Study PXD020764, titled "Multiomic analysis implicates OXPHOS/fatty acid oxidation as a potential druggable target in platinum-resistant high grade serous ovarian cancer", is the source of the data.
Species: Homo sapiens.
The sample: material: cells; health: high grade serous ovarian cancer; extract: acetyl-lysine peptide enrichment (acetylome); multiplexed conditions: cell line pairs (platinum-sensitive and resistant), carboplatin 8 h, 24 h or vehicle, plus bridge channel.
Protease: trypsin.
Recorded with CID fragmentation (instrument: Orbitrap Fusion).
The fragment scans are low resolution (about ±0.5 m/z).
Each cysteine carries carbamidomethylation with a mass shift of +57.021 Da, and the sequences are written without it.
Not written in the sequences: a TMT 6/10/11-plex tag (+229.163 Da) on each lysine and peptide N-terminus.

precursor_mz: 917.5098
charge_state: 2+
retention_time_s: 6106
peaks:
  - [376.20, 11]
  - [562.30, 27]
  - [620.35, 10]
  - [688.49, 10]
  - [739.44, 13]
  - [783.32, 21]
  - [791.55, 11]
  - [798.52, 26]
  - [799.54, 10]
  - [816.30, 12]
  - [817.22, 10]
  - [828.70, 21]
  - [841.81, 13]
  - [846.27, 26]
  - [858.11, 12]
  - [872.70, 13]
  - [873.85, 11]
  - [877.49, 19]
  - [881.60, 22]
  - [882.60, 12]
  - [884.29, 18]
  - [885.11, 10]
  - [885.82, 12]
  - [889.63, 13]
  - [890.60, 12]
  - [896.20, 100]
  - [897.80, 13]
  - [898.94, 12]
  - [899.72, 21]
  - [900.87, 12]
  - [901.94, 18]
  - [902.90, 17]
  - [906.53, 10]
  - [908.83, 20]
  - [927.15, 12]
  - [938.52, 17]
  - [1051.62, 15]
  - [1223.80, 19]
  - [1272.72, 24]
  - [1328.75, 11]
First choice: YINYIFNDSVK (near certain, 99%)
Modifications: only the fixed ones; Elemental formula: C81[13C]8H134N16[15N]2O23; Precursor mass error: -1.5 ppm; Matched intensity: 35%; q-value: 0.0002; Protein match: E3 ISG15--protein ligase HERC5 (HERC5, Q9UII4); Position in protein: 868-878; Organism: Homo sapiens; Order taken from the database: Y1-I2, N7-D8, S9-V10
Peaks accounted for: 376.20 [y1]; 562.30 [y3]; 620.35 [b3]; 783.32 [b4]; 791.55 [y5]; 896.20 [b5]; 938.52 [y6]; 1051.62 [y7]; 1272.72 [b8]; 1328.75 [y9]